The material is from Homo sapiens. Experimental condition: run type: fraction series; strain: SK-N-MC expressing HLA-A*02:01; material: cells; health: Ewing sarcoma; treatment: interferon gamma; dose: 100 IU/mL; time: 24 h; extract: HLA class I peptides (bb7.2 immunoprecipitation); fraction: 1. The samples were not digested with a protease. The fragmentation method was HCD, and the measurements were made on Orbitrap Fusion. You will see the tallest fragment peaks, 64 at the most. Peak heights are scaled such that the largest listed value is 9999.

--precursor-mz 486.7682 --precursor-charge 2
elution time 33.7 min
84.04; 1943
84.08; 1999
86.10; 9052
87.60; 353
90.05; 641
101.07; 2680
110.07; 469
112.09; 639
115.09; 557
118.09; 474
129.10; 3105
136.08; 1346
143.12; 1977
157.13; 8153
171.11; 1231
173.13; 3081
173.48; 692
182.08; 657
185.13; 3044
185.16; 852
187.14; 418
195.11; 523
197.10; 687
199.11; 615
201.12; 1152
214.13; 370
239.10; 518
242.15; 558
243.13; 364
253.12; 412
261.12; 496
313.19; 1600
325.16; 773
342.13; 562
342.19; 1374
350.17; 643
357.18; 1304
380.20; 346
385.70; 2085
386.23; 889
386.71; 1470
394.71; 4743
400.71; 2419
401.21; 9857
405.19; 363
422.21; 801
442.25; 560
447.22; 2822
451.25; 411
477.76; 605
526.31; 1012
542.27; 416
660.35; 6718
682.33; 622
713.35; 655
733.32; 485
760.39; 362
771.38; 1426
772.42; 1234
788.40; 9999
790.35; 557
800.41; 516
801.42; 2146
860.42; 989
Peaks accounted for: 90.05: y1, 253.12: y2, 350.17: y3, 447.22: y4, 660.35: y6, 788.40: y7, 394.71: y7 2+, 451.25: y8 2+, 185.13: b2, 313.19: b3, 526.31: b5, 442.25: b8 2+, 771.38: y7-NH3, 157.13: a2, 477.76: p-H2O 2+, 195.11: internal-PP, 214.13: internal-GR, 242.15: internal-IQ, 261.12: internal-PY, 342.19: internal-QGR, 84.04: imm(Q-NH3), 86.10: imm(L/I), 101.07: imm(Q), 112.09: imm(R-NH3), 136.08: imm(Y)
Sequence: AIQGRPPYA
Probability: 0.99
Modified residues: none
Taxon: Homo sapiens
Neutral mass: 971.522 Da
Order not shown by the fragments: G4-R5